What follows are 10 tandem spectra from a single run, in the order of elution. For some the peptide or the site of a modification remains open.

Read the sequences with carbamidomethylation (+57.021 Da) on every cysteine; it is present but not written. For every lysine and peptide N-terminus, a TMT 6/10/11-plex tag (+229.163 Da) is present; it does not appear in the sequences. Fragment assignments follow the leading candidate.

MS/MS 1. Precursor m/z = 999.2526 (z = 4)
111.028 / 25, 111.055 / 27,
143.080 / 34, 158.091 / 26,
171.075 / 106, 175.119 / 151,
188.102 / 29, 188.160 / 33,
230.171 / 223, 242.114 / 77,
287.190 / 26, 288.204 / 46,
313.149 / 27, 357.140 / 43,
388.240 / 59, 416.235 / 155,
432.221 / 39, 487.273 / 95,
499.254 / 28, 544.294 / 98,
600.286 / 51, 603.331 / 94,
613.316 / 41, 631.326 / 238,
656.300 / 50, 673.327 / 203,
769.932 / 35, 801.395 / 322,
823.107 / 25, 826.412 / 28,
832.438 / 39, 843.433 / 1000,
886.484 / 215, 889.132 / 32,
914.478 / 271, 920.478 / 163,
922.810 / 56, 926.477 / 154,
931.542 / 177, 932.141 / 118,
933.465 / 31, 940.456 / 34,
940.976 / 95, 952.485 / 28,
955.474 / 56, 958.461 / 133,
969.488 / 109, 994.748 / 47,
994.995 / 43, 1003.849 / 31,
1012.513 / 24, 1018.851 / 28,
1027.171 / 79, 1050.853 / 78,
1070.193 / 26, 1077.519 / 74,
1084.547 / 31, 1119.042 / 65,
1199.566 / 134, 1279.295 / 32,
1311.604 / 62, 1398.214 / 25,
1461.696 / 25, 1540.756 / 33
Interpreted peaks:
175.119	y1+ +R
432.221	y4+ +AGE
673.327	y7+ +P(+15.99)GA
843.433	y9+ +GL
1540.756	y28++
287.190	b1+ +G
416.235	b2+ +E
487.273	b3+ +A
544.294	b4+ +G
631.326	b5+ +S
801.395	b7+ +P(+15.99)G
914.478	b8+ +I
1084.547	b10+ +P(+15.99)G
769.932	b12++ +PK
920.478	b15++ +GED
158.091	y1-NH3+
656.300	y7-NH3+
826.412	y9-NH3+
940.456	y10-NH3+
1398.214	y25-H2O++
613.316	b5-H2O+
388.240	a2+
603.331	a5+
886.484	a8+
994.748	parent-H2O++++
994.995	parent-NH3++++
143.080	internal AA
171.075	internal P(+15.99)G
242.114	internal GSP
313.149	internal P(+15.99)GAA
357.140	internal DGSP
230.171	tag ion
Best match: GEAGSP(+15.99)GIP(+15.99)GPKGEDGKDGSPGEP(+15.99)GANGLP(+15.99)GAAGER - very low or GEAGSP(+15.99)GIP(+15.99)GPKGEDGKDGSP(+15.99)GEPGANGLP(+15.99)GAAGER - very low
The site of the modification is ambiguous.

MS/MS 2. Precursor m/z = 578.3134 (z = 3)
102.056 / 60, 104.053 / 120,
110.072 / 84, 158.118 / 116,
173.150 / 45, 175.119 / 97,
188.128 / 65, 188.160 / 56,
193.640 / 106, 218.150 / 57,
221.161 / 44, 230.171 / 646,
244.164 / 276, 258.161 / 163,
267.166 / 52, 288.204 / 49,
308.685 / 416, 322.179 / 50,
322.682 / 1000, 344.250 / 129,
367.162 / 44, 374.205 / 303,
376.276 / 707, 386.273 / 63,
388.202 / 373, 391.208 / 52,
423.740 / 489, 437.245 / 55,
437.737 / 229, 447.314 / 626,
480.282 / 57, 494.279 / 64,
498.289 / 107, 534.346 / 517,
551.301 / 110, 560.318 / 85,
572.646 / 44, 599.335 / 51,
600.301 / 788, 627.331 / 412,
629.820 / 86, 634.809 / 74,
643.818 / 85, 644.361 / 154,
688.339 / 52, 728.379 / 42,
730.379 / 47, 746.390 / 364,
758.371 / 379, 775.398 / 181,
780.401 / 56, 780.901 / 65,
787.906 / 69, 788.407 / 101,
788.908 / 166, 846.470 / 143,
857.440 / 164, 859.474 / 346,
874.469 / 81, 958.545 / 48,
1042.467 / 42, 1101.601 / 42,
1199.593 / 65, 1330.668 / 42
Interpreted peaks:
376.276	y1+ +K
447.314	y2+ +A
534.346	y3+ +S
746.390	y5+ +D(-18.01)D
859.474	y6+ +L
958.545	y7+ +V
386.273	b1+ +R
193.640	b1++
258.161	b2++ +E
644.361	b3+ +E
322.682	b3++
775.398	b4+ +M
388.202	b4++
874.469	b5+ +V
437.737	b5++
494.279	b6++ +L
1199.593	b8+ +D(-18.01)D
600.301	b8++
643.818	b9++ +S
728.379	y5-H2O+
498.289	b2-NH3+
627.331	b3-NH3+
758.371	b4-NH3+
857.440	b5-NH3+
634.809	b9-H2O++
846.470	a5+
572.646	parent-NH3+++
102.056	E immonium
104.053	M immonium
230.171	tag ion
Best match: REEMVLD(-18.01)DSAK - low or REEMVLDD(-18.01)SAK - low
The site of the modification is ambiguous.

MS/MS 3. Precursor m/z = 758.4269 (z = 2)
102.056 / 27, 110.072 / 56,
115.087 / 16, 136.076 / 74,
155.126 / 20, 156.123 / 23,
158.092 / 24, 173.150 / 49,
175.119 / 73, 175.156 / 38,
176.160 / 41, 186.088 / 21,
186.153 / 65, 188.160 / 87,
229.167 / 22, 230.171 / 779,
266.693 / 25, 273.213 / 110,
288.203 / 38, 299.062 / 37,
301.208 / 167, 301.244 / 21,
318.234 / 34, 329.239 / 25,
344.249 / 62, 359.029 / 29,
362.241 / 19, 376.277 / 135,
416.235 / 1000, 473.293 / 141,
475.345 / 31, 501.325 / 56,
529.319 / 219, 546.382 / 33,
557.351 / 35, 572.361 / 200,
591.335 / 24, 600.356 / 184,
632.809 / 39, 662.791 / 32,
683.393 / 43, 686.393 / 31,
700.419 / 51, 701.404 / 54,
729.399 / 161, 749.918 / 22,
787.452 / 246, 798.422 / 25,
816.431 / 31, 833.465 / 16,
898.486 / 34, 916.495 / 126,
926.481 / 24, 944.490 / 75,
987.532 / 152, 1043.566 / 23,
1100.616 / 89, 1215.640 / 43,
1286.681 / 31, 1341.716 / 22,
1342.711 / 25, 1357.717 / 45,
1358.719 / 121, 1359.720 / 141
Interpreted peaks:
376.277	y1+ +K
473.293	y2+ +N(-17.03)
572.361	y3+ +V
700.419	y4+ +Q
787.452	y5+ +S
916.495	y6+ +E
987.532	y7+ +A
1100.616	y8+ +I
1215.640	y9+ +D
301.208	b1+ +A
416.235	b2+ +D
529.319	b3+ +I
600.356	b4+ +A
729.399	b5+ +E
816.431	b6+ +S
944.490	b7+ +Q
1043.566	b8+ +V
683.393	y4-NH3+
898.486	y6-H2O+
798.422	b6-H2O+
926.481	b7-H2O+
273.213	a1+
501.325	a3+
701.404	a5+
749.918	parent-NH3++
102.056	E immonium
230.171	tag ion
Best match: ADIAESQVN(-17.03)K - fairly high

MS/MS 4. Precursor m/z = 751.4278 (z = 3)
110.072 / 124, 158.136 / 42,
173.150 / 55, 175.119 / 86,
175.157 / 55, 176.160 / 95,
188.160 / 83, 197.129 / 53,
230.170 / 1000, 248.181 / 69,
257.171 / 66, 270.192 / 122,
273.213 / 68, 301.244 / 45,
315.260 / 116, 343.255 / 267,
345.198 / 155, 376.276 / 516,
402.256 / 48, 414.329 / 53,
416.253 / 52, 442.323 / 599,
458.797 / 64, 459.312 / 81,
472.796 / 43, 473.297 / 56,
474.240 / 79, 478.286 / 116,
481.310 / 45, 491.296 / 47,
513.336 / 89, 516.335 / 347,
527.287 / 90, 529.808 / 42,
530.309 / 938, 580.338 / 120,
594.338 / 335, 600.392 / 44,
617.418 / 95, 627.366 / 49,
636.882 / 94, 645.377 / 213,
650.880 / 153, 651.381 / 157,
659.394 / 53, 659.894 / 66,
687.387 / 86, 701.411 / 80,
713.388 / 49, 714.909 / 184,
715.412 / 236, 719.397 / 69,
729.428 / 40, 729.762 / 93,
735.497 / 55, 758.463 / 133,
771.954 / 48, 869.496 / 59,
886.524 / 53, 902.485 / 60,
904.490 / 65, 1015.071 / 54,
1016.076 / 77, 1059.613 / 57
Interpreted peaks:
376.276	y1+ +K
580.338	y3+ +GM(+15.99)
345.198	b1+ +D
474.240	b2+ +E
416.253	b3++ +K
472.796	b4++ +L
1059.613	b5+ +D
530.309	b5++
594.338	b6++ +Q
650.880	b7++ +L
714.909	b8++ +Q
459.312	y2-CH4SO+
516.335	y3-CH4SO+
645.377	y4-CH4SO+
758.463	y5-CH4SO+
886.524	y6-CH4SO+
729.428	parent-CH4SO+++
600.392	internal EKL
230.170	tag ion
473.297	b4++ iso1
651.381	b7++ iso1
715.412	b8++ iso1
729.762	parent-CH4SO+++ iso1
Best match: DEKLDQLQLEGM(+15.99)K with an M+2 precursor - high

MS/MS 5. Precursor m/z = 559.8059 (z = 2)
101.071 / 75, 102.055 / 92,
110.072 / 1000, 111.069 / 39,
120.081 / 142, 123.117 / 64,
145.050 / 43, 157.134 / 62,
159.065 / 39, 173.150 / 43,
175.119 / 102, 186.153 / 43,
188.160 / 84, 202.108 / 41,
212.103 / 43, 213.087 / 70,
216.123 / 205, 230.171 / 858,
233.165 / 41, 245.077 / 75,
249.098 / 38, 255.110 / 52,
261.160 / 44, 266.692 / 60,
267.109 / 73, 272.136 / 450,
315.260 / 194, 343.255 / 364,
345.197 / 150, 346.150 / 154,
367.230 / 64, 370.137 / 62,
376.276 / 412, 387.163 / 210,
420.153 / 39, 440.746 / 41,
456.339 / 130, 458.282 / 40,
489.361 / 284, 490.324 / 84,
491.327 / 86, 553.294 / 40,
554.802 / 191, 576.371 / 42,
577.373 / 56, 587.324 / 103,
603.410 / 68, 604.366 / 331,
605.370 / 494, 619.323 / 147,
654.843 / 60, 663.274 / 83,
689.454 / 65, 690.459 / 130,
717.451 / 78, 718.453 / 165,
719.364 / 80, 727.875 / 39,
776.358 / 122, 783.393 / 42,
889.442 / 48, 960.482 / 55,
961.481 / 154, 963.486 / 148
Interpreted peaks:
175.119	y1+ +R
272.136	y2+ +D(-18.01)
387.163	y3+ +D
663.274	y5+ +FE
776.358	y6+ +I
343.255	b1+ +I
456.339	b2+ +I
603.410	b3+ +F
255.110	y2-NH3+
370.137	y3-NH3+
315.260	a1+
102.055	E immonium
120.081	F immonium
230.171	tag ion
Best match: IIFEDD(-18.01)R - fairly high

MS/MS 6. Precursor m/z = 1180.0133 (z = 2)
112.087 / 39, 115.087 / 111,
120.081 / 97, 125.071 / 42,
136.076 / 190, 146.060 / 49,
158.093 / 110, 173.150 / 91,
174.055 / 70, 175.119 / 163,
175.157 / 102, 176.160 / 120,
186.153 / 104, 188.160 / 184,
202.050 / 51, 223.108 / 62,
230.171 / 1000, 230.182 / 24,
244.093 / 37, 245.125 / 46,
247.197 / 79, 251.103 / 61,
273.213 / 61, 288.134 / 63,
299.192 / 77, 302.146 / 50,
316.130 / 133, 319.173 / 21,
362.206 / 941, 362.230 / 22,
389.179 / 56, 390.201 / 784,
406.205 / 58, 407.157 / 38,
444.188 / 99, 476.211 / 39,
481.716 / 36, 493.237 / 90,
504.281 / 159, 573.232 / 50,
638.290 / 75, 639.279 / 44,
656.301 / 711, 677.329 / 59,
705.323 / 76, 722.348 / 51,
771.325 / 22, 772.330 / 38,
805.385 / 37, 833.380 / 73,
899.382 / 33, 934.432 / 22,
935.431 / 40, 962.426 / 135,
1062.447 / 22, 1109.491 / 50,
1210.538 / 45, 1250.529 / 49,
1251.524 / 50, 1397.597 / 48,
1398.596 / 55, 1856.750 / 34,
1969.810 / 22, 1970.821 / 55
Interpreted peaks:
175.119	y1+ +R
319.173	y3+ +GS
406.205	y4+ +S
493.237	y5+ +S
656.301	y6+ +Y
771.325	y7+ +D
899.382	y8+ +Q
1062.447	y9+ +Y
1250.529	y11+ +TS
1397.597	y12+ +F
1969.810	y16+
390.201	b1+ +C
705.323	b3+ +PW(+31.99)
833.380	b4+ +Q
962.426	b5+ +E
1109.491	b6+ +F
1210.538	b7+ +T
158.093	y1-NH3+
245.125	y2-NH3+
302.146	y3-NH3+
389.179	y4-NH3+
476.211	y5-NH3+
638.290	y6-H2O+
639.279	y6-NH3+
362.206	a1+
677.329	a3+
805.385	a4+
934.432	a5+
223.108	internal SY-CO
244.093	internal QD
251.103	internal SY
288.134	internal PW(+31.99)-CO
316.130	internal PW(+31.99)
407.157	internal YQD
444.188	internal PW(+31.99)Q
573.232	internal PW(+31.99)QE
112.087	R-NH3 immonium
120.081	F immonium
136.076	Y immonium
230.171	tag ion
1251.524	y11+ iso1
1398.596	y12+ iso1
Best match: CPW(+31.99)QEFTSYQDYSSGSR - fairly high

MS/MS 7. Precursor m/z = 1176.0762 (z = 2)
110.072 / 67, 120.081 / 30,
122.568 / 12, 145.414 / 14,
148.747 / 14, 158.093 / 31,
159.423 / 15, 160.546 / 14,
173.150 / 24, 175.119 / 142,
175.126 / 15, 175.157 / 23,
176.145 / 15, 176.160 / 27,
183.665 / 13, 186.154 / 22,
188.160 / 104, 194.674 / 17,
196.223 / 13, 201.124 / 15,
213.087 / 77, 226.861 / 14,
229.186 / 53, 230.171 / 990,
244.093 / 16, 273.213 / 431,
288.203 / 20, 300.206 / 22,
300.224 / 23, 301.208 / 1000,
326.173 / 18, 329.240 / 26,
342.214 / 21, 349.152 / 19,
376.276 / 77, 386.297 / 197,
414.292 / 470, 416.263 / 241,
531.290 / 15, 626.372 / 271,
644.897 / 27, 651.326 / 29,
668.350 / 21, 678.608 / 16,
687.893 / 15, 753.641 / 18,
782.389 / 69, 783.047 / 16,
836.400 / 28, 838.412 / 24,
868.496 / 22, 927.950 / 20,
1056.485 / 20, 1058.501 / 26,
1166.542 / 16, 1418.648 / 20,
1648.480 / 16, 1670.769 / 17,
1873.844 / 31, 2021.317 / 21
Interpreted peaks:
175.119	y1+ +R
288.203	y2+ +L
416.263	y3+ +Q
531.290	y4+ +D
668.350	y5+ +H
782.389	y6+ +N
1058.501	y8+ +FE
301.208	b1+ +A
414.292	b2+ +L
626.372	b4+ +PD
868.496	b6+ +IE
158.093	y1-NH3+
651.326	y5-NH3+
1418.648	y11-CH4SO+
273.213	a1+
386.297	a2+
213.087	internal PD
244.093	internal EN
326.173	internal LPD
110.072	H immonium
120.081	F immonium
230.171	tag ion
Best match: ALPDIENYM(+15.99)FENHDQLR with an M+1 precursor - high

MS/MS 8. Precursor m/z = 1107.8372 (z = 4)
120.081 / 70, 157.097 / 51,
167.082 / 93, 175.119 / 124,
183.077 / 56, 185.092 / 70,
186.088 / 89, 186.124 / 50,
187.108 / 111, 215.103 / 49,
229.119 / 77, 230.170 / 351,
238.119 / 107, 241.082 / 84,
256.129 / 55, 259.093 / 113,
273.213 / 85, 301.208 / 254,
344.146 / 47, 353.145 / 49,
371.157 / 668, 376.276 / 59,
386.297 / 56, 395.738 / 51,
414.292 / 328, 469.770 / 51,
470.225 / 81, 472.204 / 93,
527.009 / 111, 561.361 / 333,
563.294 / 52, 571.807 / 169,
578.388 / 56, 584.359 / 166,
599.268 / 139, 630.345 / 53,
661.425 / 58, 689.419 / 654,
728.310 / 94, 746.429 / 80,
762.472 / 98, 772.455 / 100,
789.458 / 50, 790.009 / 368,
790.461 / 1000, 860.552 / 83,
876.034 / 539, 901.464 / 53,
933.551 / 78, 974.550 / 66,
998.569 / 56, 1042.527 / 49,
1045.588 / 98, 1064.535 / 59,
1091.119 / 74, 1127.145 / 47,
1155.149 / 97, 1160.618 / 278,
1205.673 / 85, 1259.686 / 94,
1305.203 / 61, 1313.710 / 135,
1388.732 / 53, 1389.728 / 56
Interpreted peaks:
175.119	y1+ +R
860.552	y5+
790.009	y9++
527.009	y9+++
876.034	y11++ +GD
584.359	y11+++
933.551	y12++ +N(+0.98)
1091.119	y15++ +SVE
1155.149	y17++ +GA
1205.673	y18++ +T
1313.710	y20++ +SE
301.208	b1+ +A
414.292	b2+ +L
561.361	b3+ +F
689.419	b4+ +Q
790.461	b5+ +T
974.550	b7+ +PS
1045.588	b8+ +A
1160.618	b9+ +D
1259.686	b10+ +V
1388.732	b11+ +E
1305.203	y20-NH3++
772.455	b5-H2O+
273.213	a1+
386.297	a2+
661.425	a4+
762.472	a5+
157.097	internal PS-CO
167.082	internal PS-H2O
185.092	internal PS
186.088	internal AN
187.108	internal VS
215.103	internal DV
229.119	internal VE
238.119	internal PSA-H2O
241.082	internal EE-H2O
256.129	internal PSA
259.093	internal EE
344.146	internal DVE
371.157	internal PSAD
470.225	internal PSADV
599.268	internal PSADVE
120.081	F immonium
230.170	tag ion
1389.728	b11+ iso1
Best match: ALFQTPSADVEEANVSETGASVEN(+0.98)GDKTFISQLKR with an M+1 precursor - fairly high

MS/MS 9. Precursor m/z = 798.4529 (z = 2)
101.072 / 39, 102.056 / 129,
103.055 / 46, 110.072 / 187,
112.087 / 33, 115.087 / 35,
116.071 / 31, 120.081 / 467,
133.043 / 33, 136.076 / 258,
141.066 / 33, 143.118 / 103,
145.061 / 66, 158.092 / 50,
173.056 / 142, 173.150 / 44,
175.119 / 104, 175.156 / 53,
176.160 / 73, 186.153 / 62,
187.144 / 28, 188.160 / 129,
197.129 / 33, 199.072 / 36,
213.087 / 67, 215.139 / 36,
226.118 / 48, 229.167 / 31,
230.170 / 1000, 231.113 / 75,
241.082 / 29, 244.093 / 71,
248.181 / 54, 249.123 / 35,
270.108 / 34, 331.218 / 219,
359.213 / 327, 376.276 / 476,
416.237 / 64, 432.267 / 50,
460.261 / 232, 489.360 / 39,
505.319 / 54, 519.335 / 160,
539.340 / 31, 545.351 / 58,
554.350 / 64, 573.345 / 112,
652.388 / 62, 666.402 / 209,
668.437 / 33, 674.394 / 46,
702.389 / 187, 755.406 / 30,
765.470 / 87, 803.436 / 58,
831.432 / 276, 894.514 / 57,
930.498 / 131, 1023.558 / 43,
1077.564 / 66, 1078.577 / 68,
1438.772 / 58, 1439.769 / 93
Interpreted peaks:
376.276	y1+ +K
519.335	y2+ +E(+14.02)
666.402	y3+ +F
765.470	y4+ +V
894.514	y5+ +E
1023.558	y6+ +E
359.213	b1+ +E
460.261	b2+ +T
573.345	b3+ +L
702.389	b4+ +E
831.432	b5+ +E
930.498	b6+ +V
1077.564	b7+ +F
331.218	a1+
432.267	a2+
545.351	a3+
674.394	a4+
803.436	a5+
187.144	internal TL-CO
197.129	internal TL-H2O
215.139	internal TL
102.056	E immonium
120.081	F immonium
230.170	tag ion
Best match: ETLEEVFE(+14.02)K - fairly high

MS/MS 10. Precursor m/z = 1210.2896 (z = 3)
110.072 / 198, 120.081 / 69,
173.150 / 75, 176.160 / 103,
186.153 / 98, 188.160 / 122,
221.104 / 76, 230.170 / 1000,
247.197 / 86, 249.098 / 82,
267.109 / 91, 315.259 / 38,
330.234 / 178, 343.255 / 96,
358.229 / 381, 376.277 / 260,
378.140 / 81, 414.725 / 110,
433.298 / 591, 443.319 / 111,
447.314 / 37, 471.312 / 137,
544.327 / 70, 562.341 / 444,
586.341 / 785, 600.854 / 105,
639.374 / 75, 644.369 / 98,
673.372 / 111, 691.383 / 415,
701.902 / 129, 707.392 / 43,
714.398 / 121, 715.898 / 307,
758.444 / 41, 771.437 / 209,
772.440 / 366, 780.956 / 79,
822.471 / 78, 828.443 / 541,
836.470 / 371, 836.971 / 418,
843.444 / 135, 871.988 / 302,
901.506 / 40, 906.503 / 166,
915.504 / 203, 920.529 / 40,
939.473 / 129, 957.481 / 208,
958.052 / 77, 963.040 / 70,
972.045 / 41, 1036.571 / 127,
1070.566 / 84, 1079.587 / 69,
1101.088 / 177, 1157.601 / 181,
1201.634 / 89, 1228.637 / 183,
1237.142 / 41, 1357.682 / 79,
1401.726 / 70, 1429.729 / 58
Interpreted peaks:
376.277	y1+ +K
433.298	y2+ +G
562.341	y3+ +E
691.383	y4+ +E
828.443	y5+ +H
414.725	y5++
957.481	y6+ +E
1070.566	y7+ +L
1157.601	y8+ +S
1228.637	y9+ +A
1357.682	y10+ +E
358.229	b1+ +Q
471.312	b2+ +I
586.341	b3+ +D
714.398	b4+ +Q
843.444	b5+ +E
600.854	b6++ +K
644.369	b7++ +S
715.898	b8++ +E(+14.02)
772.440	b9++ +L
836.470	b10++ +Q
871.988	b11++ +A
915.504	b12++ +S
972.045	b13++ +L
1036.571	b14++ +E
1101.088	b15++ +E
544.327	y3-H2O+
673.372	y4-H2O+
939.473	y6-H2O+
707.392	b8-NH3++
906.503	b12-H2O++
963.040	b13-H2O++
330.234	a1+
443.319	a2+
249.098	internal EH-H2O
267.109	internal EH
110.072	H immonium
230.170	tag ion
836.971	b10++ iso1
Best match: QIDQEKSE(+14.02)LQASLEEAEASLEHEEGK - fairly high

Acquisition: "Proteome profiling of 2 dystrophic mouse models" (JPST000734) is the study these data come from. Organism of origin: Mus musculus. Sample conditions: strain: C57BL/6 background; material: tibialis anterior muscle; health: mixed: healthy and Duchenne muscular dystrophy models; multiplexed genotypes: wild type, mdx, mdx52 (3 mice each); fraction: IEF fraction 33. Proteins were proteolysed with trypsin. The instrument was Q Exactive, and the fragmentation method was HCD.